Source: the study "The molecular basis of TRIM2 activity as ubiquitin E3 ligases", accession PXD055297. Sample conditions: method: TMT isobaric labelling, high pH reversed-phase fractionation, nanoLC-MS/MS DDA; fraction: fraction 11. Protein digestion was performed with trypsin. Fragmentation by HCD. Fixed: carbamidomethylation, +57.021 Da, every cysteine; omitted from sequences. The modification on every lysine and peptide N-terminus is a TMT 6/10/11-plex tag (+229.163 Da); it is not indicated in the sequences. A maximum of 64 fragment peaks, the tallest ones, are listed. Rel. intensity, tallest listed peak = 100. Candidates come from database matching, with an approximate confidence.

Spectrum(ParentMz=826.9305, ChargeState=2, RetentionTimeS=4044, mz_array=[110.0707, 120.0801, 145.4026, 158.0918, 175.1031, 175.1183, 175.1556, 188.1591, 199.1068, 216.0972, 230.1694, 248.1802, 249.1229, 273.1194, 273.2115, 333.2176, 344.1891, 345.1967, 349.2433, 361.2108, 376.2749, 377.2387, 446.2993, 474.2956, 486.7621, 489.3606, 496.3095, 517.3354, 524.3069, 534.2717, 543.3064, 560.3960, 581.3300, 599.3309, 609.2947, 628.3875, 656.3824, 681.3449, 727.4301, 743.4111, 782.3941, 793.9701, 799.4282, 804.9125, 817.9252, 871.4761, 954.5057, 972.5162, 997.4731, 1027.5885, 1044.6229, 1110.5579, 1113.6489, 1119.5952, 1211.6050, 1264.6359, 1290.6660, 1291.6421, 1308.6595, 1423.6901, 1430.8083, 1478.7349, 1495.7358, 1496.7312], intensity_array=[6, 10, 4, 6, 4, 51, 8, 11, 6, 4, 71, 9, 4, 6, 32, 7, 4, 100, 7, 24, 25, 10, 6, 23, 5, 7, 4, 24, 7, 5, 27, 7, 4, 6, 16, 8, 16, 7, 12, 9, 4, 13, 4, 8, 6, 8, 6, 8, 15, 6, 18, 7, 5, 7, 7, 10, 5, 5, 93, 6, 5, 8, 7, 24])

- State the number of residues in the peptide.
  Length: 12 residues.

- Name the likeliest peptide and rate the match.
  DPTISQTFMLDR
Match probability: 99%

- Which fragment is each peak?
  120.08 immonium F, 158.09 y1-NH3+, 175.12 y1+, 199.11 PT internal, 216.10 SQ internal, 230.17 whole tag, 249.12 TF internal, 273.12 y2-NH3+, 345.20 b1+, 534.27 y4+, 543.31 b3+, 628.39 a4+, 656.38 b4+, 681.34 y5+, 743.41 b5+, 782.39 y6+, 817.93 precursor-H2O++, 871.48 b6+, 954.51 b7-H2O+, 972.52 b7+, 997.47 y8+, 1110.56 y9+, 1119.60 b8+, 1211.61 y10+, 1290.67 y11-H2O+, 1291.64 y11-NH3+, 1308.66 y11+, 1478.73 b11+

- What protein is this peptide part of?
  General transcription factor 3C polypeptide 4 (Gtf3c4, Q8BMQ2, Mus musculus), residues 134 to 145.

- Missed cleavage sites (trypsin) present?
  No.

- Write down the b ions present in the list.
  b1, b3, b4, b5, b6, b7, b8 and b11.

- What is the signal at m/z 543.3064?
  Peak at m/z 543.3064, assigned b3+: the first 3 residues (DPT), charge 1+.